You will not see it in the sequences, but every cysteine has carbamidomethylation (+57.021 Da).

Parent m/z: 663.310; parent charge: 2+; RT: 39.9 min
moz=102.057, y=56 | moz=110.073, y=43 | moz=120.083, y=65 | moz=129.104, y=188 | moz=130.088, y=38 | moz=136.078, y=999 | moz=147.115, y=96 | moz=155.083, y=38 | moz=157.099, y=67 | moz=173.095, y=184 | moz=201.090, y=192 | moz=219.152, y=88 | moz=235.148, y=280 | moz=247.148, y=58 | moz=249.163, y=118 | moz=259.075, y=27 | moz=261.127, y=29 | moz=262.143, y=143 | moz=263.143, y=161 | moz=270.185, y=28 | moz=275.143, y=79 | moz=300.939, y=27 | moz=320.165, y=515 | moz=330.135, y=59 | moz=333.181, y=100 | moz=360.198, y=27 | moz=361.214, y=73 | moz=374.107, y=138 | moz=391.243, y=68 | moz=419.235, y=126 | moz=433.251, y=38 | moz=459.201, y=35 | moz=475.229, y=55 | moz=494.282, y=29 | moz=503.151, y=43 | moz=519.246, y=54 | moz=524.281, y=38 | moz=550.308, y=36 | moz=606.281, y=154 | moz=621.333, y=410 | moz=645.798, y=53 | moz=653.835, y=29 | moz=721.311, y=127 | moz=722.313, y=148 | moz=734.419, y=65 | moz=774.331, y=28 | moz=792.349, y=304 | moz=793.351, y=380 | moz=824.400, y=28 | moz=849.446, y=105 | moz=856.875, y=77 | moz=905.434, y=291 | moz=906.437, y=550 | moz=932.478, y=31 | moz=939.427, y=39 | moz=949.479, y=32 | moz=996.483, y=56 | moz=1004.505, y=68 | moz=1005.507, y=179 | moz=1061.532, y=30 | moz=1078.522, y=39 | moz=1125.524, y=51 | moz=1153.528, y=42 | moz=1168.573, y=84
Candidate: AEEM[Oxidation]DLPYVDK, probability 99%
Modified residues: oxidation on M4; Molecular formula: C57H88N12O22S; Bonds covered: 9 of 10
Marked peaks:
136.078  immonium Y
621.333  y5
201.090  b2
129.104  y1-H2O
173.095  a2
262.143  y2
849.446  y7
147.115  y1
361.214  y3
734.419  y6
330.135  b3
996.483  y8
102.057  immonium E
475.229  internal-PYVD
1125.524  y9
130.088  y1-NH3
524.281  y4
1061.532  y9-CH4SO
360.198  internal-PYV
Another precursor seems to contribute: GVYVLADSGEGEK (2+), giving b2 157.099, b3 320.165, y3 333.181, b4 419.235, y5 519.246, y6 606.281, y7 721.311, y8 792.349, y9 905.434, y10 1004.505

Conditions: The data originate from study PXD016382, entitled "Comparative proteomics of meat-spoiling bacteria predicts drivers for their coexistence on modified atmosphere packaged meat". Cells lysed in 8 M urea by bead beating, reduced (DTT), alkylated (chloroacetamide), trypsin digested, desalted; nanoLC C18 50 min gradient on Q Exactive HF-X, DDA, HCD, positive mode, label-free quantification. Conditions of this sample: material: bacterial cells; medium: meat simulation medium; time: exponential growth phase. Peptides were produced with trypsin as the protease. Acquired on Q Exactive HF-X with HCD.